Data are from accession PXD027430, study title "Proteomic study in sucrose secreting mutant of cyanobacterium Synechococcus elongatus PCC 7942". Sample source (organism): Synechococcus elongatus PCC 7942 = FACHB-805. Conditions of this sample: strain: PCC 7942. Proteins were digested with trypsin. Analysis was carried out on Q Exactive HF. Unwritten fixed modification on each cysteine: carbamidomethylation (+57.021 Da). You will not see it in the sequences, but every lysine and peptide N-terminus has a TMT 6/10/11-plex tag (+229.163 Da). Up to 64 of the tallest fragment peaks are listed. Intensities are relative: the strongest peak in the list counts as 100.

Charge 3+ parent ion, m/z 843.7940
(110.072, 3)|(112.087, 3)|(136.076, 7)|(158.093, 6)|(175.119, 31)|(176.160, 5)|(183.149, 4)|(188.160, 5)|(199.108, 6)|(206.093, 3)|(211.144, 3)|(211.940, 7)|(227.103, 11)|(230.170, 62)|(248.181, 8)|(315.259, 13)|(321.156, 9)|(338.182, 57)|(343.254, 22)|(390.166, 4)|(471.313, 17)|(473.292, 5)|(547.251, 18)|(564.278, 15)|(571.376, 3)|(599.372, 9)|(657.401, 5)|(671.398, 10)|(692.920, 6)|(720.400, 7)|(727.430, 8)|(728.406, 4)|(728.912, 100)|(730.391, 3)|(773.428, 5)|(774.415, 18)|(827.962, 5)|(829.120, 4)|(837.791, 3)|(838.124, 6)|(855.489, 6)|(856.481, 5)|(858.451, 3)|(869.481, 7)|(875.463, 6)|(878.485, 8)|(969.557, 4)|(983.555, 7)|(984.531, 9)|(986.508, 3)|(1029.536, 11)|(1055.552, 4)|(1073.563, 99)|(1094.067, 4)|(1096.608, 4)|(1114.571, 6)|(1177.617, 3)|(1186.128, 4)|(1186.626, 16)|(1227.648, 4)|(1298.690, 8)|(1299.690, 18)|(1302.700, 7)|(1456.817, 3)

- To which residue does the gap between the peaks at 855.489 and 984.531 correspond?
  A residue mass of 129.043, that of glutamate (E), matches the observed gap of 129.042.

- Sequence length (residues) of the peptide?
  A total of 17 residues.

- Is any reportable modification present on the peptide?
  None to report.

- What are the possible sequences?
  LQQQQEKDPTTPLPEYR, confident

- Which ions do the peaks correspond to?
  175.119 is y(1) | 338.182 is y(2) | 564.278 is y(4) | 774.415 is y(6) | 875.463 is y(7) | 1073.563 is y(9) | 773.428 is y(11)^2 | 1094.067 is y(16)^2 | 343.254 is b(1) | 471.313 is b(2) | 599.372 is b(3) | 727.430 is b(4) | 855.489 is b(5) | 984.531 is b(6) | 671.398 is b(7)^2 | 1456.817 is b(8) | 728.912 is b(8)^2 | 827.962 is b(10)^2 | 878.485 is b(11)^2 | 983.555 is b(13)^2 | 1096.608 is b(15)^2 | 158.093 is y(1)-17 | 321.156 is y(2)-17 | 547.251 is y(4)-17 | 1055.552 is y(9)-18 | 720.400 is b(8)-17^2 | 869.481 is b(11)-18^2 | 315.259 is a(1) | 571.376 is a(3) | 837.791 is prec-18^3 | 838.124 is prec-17^3 | 183.149 is int PL-28 | 199.108 is int PT | 211.144 is int PL | 227.103 is int PE | 390.166 is int PEY | 473.292 is int KD | 730.391 is int QEKD | 112.087 is imm(R-17) | 136.076 is imm(Y) | 230.170 is whole tag

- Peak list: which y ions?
  y1, y2, y4, y6, y7, y9, y11 and y16.

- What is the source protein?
  Phosphoenolpyruvate carboxylase (ppc, P06516, Synechococcus sp.), residues 465 to 481; number of other genes with the same peptide: 1.